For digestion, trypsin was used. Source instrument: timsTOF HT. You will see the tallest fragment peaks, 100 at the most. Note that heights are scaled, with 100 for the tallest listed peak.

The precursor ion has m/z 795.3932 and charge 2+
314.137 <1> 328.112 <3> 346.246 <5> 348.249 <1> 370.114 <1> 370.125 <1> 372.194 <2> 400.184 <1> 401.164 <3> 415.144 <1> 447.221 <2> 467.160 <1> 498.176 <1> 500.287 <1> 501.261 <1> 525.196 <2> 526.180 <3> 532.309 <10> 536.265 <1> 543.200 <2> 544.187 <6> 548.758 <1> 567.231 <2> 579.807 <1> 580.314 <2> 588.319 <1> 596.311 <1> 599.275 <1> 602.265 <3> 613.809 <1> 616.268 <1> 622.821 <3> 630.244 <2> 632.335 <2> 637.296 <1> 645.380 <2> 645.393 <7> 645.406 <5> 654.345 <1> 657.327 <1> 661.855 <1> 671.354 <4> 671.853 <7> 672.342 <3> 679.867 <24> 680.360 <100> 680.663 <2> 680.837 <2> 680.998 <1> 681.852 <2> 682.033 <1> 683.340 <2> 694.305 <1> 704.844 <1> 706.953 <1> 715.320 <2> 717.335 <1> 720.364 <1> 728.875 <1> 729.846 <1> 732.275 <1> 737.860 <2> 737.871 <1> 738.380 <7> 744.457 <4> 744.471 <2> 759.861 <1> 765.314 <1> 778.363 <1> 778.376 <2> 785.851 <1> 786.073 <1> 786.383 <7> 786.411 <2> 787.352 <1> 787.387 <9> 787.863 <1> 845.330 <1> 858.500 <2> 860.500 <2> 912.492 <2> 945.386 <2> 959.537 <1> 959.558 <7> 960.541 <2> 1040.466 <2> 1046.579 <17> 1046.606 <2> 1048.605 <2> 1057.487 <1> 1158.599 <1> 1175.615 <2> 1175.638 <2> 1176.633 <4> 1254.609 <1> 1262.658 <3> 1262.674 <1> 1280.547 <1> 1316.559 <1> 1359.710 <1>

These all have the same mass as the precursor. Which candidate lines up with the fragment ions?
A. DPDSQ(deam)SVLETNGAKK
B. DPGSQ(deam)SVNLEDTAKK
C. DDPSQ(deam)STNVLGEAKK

Choice C, DDPSQ(deam)STNVLGEAKK. Totals of matched b and y ions: 11 for A, 2 for B and 18 for C.

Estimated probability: 99%
Explained peaks: 680.360 is y13^2+, 1046.579 is y10, 532.309 is y5, 786.383 is p-H2O^2+, 671.853 is y13-NH3^2+, 959.558 is y9, 645.393 is y6, 544.187 is b5, 346.246 is y3, 744.457 is y7, 671.354 is y13-H2O^2+, 526.180 is b5-H2O, 401.164 is int PSQ(deam)S, 1262.658 is y12, 328.112 is b3, 622.821 is y12-H2O^2+, 945.386 is b9, 1175.638 is y11, 858.500 is y8, 1040.466 is b10-H2O, 732.275 is b7, 728.875 is y14-H2O^2+, 737.871 is y14^2+, 1158.599 is y11-NH3, 415.144 is b4, 588.319 is y11^2+, 1359.710 is y13, 314.137 is int PSQ(deam), 579.807 is y11-NH3^2+